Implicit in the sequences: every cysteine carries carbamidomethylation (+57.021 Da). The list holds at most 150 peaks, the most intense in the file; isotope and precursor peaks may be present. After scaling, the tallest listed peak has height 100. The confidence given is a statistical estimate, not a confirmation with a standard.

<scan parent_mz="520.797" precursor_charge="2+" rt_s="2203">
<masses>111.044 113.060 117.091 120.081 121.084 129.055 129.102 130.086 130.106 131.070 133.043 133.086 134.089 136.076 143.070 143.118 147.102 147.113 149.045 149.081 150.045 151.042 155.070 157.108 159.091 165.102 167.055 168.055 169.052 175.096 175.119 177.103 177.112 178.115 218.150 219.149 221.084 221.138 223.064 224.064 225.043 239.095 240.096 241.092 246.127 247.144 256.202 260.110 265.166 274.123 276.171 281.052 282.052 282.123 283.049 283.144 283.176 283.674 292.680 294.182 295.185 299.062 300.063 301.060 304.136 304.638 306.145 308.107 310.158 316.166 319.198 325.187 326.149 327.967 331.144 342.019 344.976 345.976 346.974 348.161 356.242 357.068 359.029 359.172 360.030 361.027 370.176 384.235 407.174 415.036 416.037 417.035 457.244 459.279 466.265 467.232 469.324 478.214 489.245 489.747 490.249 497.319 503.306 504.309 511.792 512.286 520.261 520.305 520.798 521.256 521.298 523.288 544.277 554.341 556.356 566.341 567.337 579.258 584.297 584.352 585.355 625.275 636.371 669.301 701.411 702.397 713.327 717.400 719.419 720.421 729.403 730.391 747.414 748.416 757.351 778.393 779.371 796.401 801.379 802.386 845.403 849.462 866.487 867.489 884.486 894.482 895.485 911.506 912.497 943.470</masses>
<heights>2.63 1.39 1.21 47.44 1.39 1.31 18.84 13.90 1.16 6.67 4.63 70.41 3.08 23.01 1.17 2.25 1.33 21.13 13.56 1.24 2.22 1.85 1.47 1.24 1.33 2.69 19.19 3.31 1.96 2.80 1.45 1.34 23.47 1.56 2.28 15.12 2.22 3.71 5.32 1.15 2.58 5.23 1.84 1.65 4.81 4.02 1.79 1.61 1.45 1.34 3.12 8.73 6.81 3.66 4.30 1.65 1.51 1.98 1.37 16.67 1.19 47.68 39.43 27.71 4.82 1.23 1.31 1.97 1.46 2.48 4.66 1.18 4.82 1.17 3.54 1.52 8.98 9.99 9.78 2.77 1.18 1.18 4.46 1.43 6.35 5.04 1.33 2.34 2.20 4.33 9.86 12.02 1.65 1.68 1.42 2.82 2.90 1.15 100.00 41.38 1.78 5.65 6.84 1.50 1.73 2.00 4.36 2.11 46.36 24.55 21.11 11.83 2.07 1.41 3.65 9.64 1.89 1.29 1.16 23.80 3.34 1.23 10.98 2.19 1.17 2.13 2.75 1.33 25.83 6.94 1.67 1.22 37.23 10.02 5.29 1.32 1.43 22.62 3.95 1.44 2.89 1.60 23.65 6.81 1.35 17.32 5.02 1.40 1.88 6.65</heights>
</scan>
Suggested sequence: RGGLLSYFK
ID confidence: high
Formula: C49H77N13O12; Matched intensity: 35%; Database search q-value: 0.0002; Protein: Signal recognition particle receptor subunit alpha homolog (SrpRalpha, Q9U5L1); Location: 294-302; Protein's organism: Drosophila melanogaster; Order taken from the database: G2-L4
What each peak is:
120.08,F immonium
520.80,parent²⁺
747.41,b7
719.42,a7
584.35,b6
866.49,a8
136.08,Y immonium
147.11,y1
521.30,parent²⁺ M+1
129.10,y1-H2O
894.48,b8
294.18,y2
130.09,y1-NH3
748.42,b7 M+1
566.34,b6-H2O
720.42,a7 M+1
867.49,a8 M+1
497.32,b5
895.49,b8 M+1
556.36,a6
585.36,b6 M+1
276.17,y2-H2O
469.32,a5
384.24,b4
544.28,y4
512.29,parent-NH3²⁺
283.67,b6-H2O²⁺
511.79,parent-H2O²⁺
729.40,b7-H2O
457.24,y3
121.08,F immonium M+1
292.68,b6²⁺
884.49,y8
730.39,b7-NH3
295.19,y2 M+1
356.24,a4
130.11,y1-H2O M+1
Likely also present: VFCIGFTAK/2 at m/z 521.77, with y2 218.15, b2 247.14, y3 319.20, b3 407.17, y4 466.27, b4 520.26, y5 523.29, y6 636.37, y7 796.40, y8 943.47

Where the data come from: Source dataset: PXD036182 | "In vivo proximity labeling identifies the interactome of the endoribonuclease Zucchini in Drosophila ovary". In terms of species, the sample is from Drosophila melanogaster. The sample: material: ovary; extract: streptavidin-enriched biotinylated peptides. The digestion used trypsin. Precursors were fragmented using HCD; instrument: Orbitrap Eclipse.